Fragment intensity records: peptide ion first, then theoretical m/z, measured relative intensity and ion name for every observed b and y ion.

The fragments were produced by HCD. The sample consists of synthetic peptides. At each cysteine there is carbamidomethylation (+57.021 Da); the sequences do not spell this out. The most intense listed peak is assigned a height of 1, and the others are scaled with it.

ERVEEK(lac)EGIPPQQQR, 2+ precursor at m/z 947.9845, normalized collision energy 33
175.1190(0.161) "y1+"
286.1510(0.032) "b2+"
514.2620(0.064) "b4+"
643.3046(0.051) "b5+"
753.4002(0.290) "y6+"
883.4632(1.000) "y14++"
923.5057(0.117) "y8+"
972.4633(0.051) "b7+"
1029.4847(0.048) "b8+"
1052.5483(0.039) "y9+"
1142.5688(0.206) "b9+"
1252.6644(0.092) "y10+"
1381.7070(0.043) "y11+"
1592.7915(0.030) "b13+"
1609.8180(0.029) "y13+"

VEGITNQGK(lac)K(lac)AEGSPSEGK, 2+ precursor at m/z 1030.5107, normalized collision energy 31
147.1128(0.313) "y1+"
204.1343(0.861) "y2+"
229.1183(0.116) "b2+"
286.1397(0.709) "b3+"
333.1768(0.048) "y3+"
399.2238(0.100) "b4+"
420.2089(0.098) "y4+"
500.2715(0.162) "b5+"
517.2617(0.926) "y5+"
661.3151(0.426) "y7+"
742.3730(0.485) "b7+"
790.3577(0.194) "y8+"
831.4025(0.144) "y15++"
861.3948(0.937) "y9+"
957.4580(0.048) "b18++"
1061.5110(1.000) "y10+"
1318.6486(0.542) "y12+"
1543.7599(0.141) "b14+"
1560.7500(0.048) "y14+"

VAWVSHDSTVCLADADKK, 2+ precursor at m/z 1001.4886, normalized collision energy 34
147.1128(0.207) "y1+"
171.1128(0.173) "b2+"
275.2078(0.805) "y2+"
357.1921(1.000) "b3+"
390.2347(0.164) "y3+"
456.2605(0.078) "b4+"
461.2718(0.433) "y4+"
543.2925(0.068) "b5+"
576.2988(0.237) "y5+"
647.3359(0.354) "y6+"
680.3515(0.120) "b6+"
730.3459(0.317) "y13++"
760.4199(0.200) "y7+"
773.8619(0.282) "y14++"
795.3784(0.329) "b7+"
823.3961(0.176) "y15++"
882.4105(0.099) "b8+"
916.4358(0.156) "y16++"
920.4506(0.443) "y8+"
1019.5190(0.122) "y9+"
1082.5265(0.165) "b10+"
1120.5667(0.179) "y10+"
1207.5988(0.592) "y11+"
1242.5571(0.196) "b11+"
1322.6256(0.622) "y12+"
1355.6412(0.131) "b12+"
1426.6783(0.095) "b13+"
1459.6846(0.358) "y13+"
1541.7053(0.205) "b14+"
1546.7166(0.857) "y14+"
1645.7850(0.188) "y15+"
1727.7694(0.194) "b16+"

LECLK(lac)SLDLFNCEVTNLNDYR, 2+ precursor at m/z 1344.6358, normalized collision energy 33
175.1190(0.302) "y1+"
243.1339(0.180) "b2+"
338.1823(1.000) "y2+"
453.2092(0.088) "y3+"
567.2521(0.217) "y4+"
680.3362(0.162) "y5+"
794.3792(0.196) "y6+"
895.4268(0.483) "y7+"
994.4952(0.205) "y8+"
1123.5378(0.146) "y9+"

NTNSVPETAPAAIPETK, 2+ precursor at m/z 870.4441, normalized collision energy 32
147.1128(0.057) "y1+"
216.0979(0.651) "b2+"
248.1605(0.121) "y2+"
330.1408(0.067) "b3+"
417.1729(0.366) "b4+"
474.2558(0.686) "y4+"
516.2413(0.041) "b5+"
587.3399(0.071) "y5+"
612.8271(0.008) "y12++"
662.3614(0.032) "y13++"
742.3366(0.010) "b7+"
826.4669(0.366) "y8+"
897.5040(0.078) "y9+"
998.5517(0.081) "y10+"
1082.5112(0.005) "b11+"
1127.5942(0.017) "y11+"
1224.6471(1.000) "y12+"
1323.7155(0.045) "y13+"
1410.7474(0.002) "y14+"
1524.7904(0.007) "y15+"

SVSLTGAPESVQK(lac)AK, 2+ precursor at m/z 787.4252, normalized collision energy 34
147.1128(0.040) "y1+"
187.1077(0.177) "b2+"
218.1499(0.036) "y2+"
274.1397(0.192) "b3+"
387.2238(0.018) "b4+"
418.2660(0.131) "y3+"
431.2375(0.009) "y7++"
479.7638(0.114) "y8++"
488.2715(0.034) "b5+"
515.2824(0.063) "y9++"
545.2930(0.011) "b6+"
546.3246(0.137) "y4+"
616.3301(0.012) "b7+"
645.3930(0.033) "y5+"
713.3828(0.014) "b8+"
714.3724(0.057) "b14++"
732.4250(0.124) "y6+"
861.4677(0.040) "y7+"
958.5204(1.000) "y8+"
1029.5575(0.125) "y9+"
1086.5790(0.376) "y10+"
1187.6266(0.310) "y11+"
1300.7107(0.026) "y12+"
1387.7427(0.058) "y13+"

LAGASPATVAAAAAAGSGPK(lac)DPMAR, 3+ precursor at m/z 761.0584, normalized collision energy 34
175.1190(0.195) "y1+"
185.1284(0.143) "b2+"
242.1499(0.127) "b3+"
246.1561(0.042) "y2+"
313.1870(0.059) "b4+"
400.2191(0.030) "b5+"
443.7262(0.182) "y7++"
472.2369(0.073) "y8++"
474.2493(1.000) "y4+"
589.2762(0.139) "y5+"
669.3566(0.063) "b8+"
768.4250(0.072) "b9+"
789.3923(0.065) "y6+"
839.4622(0.098) "b10+"
886.4451(0.329) "y7+"
910.4993(0.101) "b11+"
943.4666(0.289) "y8+"
981.5364(0.086) "b12+"
1018.5095(0.020) "b23++"
1030.4987(0.128) "y9+"
1052.5735(0.031) "b13+"
1087.5200(0.404) "y10+"
1158.5571(0.199) "y11+"
1229.5942(0.103) "y12+"
1300.6315(0.050) "y13+"
1371.6686(0.030) "y14+"
1442.7057(0.020) "y15+"
1513.7428(0.028) "y16+"

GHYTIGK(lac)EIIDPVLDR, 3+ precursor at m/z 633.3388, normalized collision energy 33
175.1190(0.212) "y1+"
195.0876(0.075) "b2+"
290.1459(0.028) "y2+"
300.1792(0.131) "y5++"
357.6927(0.016) "y6++"
358.1510(0.066) "b3+"
403.2299(0.070) "y3+"
415.2138(0.036) "b7++"
459.1987(0.093) "b4+"
479.7351(0.046) "b8++"
502.2984(0.052) "y4+"
536.2771(0.014) "b9++"
572.2827(0.079) "b5+"
599.3511(1.000) "y5+"
629.3042(0.055) "b6+"
714.3781(0.327) "y6+"
827.4622(0.289) "y7+"
829.4203(0.120) "b7+"
940.5462(0.079) "y8+"
958.4629(0.366) "b8+"
1069.5887(0.047) "y9+"
1071.5469(0.093) "b9+"

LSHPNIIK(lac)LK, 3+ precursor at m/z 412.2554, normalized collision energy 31
147.1128(0.209) "y1+"
169.5948(0.002) "b3++"
201.1234(0.020) "b2+"
230.6601(0.012) "y3++"
260.1969(0.230) "y2+"
275.1426(0.057) "b5++"
287.2021(0.114) "y4++"
331.6847(0.016) "b6++"
338.1823(0.232) "b3+"
388.2267(0.016) "b7++"
435.2350(0.004) "b4+"
449.2920(0.146) "y7++"
460.3130(1.000) "y3+"
488.2847(0.004) "b8++"
517.8215(0.027) "y8++"
549.2780(0.502) "b5+"
561.3375(0.286) "y9++"
573.3970(0.524) "y4+"
662.3621(0.379) "b6+"
686.4811(0.076) "y5+"
775.4461(0.023) "b7+"
800.5240(0.074) "y6+"
897.5768(0.623) "y7+"
975.5622(0.005) "b8+"

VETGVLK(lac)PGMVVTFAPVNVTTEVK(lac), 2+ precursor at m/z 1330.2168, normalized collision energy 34
219.1339(0.031) "y1+"
229.1183(0.177) "b2+"
330.1660(0.107) "b3+"
387.1874(0.437) "b4+"
447.2449(0.034) "y3+"
486.2558(0.394) "b5+"
548.2926(0.143) "y4+"
599.3399(0.186) "b6+"
649.3403(0.271) "y5+"
748.4087(0.049) "y6+"
799.4560(0.159) "b7+"
862.4517(0.201) "y7+"
1058.5729(1.000) "y9+"
1084.5707(0.032) "b10+"
1129.6100(0.357) "y10+"
1276.6783(0.222) "y11+"
1377.7261(0.285) "y12+"
1476.7944(0.261) "y13+"
1575.8628(0.116) "y14+"
1706.9033(0.033) "y15+"
1763.9248(0.043) "y16+"
1860.9775(0.642) "y17+"

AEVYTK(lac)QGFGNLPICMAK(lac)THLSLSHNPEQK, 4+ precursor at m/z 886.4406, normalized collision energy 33
147.1128(0.140) "y1+"
201.0870(1.000) "b2+"
275.1714(0.308) "y2+"
300.1554(0.547) "b3+"
463.2187(0.089) "b4+"
501.2667(0.954) "y4+"
564.2664(0.143) "b5+"
615.3097(0.254) "y5+"
690.8433(0.054) "b12++"
695.8573(0.054) "y12++"
752.3686(0.150) "y6+"
764.3825(0.161) "b6+"
795.9117(0.226) "b14++"
795.9153(0.226) "y13++"
831.4339(0.154) "y14++"
839.4006(0.354) "y7+"
892.4411(0.154) "b7+"
896.9542(0.370) "y15++"
941.4473(0.077) "b16++"
949.4625(0.130) "b8+"
952.4847(0.131) "y8+"
1039.5167(0.421) "y9+"
1096.5310(0.091) "b9+"
1152.6007(0.281) "y10+"
1224.1122(0.068) "y21++"
1252.6193(0.152) "b21++"
1267.5953(0.189) "b11+"
1289.6597(0.301) "y11+"
1326.1571(0.063) "y23++"
1380.6794(0.170) "b12+"
1390.7074(0.354) "y12+"
1590.8163(0.118) "b14+"
1590.8235(0.118) "y13+"
1661.8606(0.071) "y14+"

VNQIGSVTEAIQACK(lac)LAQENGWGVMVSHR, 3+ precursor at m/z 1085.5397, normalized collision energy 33
175.1190(0.365) "y1+"
214.1186(0.524) "b2+"
312.1779(0.170) "y2+"
342.1772(1.000) "b3+"
393.2080(0.159) "y7++"
399.2099(0.523) "y3+"
455.2613(0.088) "b4+"
498.2783(0.189) "y4+"
512.2827(0.027) "b5+"
599.3148(0.029) "b6+"
629.3188(0.377) "y5+"
698.3832(0.025) "b7+"
728.3872(0.098) "y6+"
785.4087(0.524) "y7+"
971.4880(0.157) "y8+"
1028.5094(0.297) "y9+"
1057.0333(0.297) "b19++"
1114.0548(0.109) "b20++"
1142.5524(0.400) "y10+"
1271.5950(0.339) "y11+"
1399.6536(0.331) "y12+"
1400.6788(0.035) "y25++"
1470.6907(0.527) "y13+"
1583.7748(0.276) "y14+"
1783.8909(0.113) "y15+"

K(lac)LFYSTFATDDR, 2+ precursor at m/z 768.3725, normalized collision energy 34
175.1190(0.330) "y1+"
290.1459(0.319) "y2+"
314.2074(0.363) "b2+"
405.1729(0.052) "y3+"
461.2758(0.391) "b3+"
506.2205(0.055) "y4+"
566.2897(0.019) "b9++"
577.2576(0.102) "y5+"
724.3260(0.120) "y6+"
825.3737(0.176) "y7+"
912.4058(0.579) "y8+"
1075.4691(0.574) "y9+"
1222.5375(1.000) "y10+"
1335.6216(0.136) "y11+"

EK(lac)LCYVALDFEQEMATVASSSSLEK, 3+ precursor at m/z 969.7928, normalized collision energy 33
147.1128(0.651) "y1+"
276.1554(0.586) "y2+"
389.2395(0.321) "y3+"
476.2715(0.228) "y4+"
563.3035(0.241) "y5+"
650.3356(0.210) "y6+"
737.3676(0.478) "y7+"
808.4047(0.431) "y8+"
865.4124(0.431) "b6+"
936.4495(1.000) "b7+"